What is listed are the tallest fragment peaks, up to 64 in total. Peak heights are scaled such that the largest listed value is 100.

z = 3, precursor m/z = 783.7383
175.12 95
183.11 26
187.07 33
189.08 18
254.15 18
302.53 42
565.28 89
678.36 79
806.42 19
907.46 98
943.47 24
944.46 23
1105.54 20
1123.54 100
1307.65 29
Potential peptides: {"EGINTVSELVALSETQLM(diox)NIR": 0.35}
Fragment annotation: 175.12 -> y1+; 187.07 -> b2+; 565.28 -> y4+; 678.36 -> y5+; 806.42 -> y6+; 907.46 -> y7+; 943.47 -> b9+; 1105.54 -> y9-H2O+; 1123.54 -> y9+; 1307.65 -> y11+

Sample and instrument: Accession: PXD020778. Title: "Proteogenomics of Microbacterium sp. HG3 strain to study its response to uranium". The sample under study is from Microbacterium sp. Digestion was done with trypsin. Data were collected on Q Exactive HF.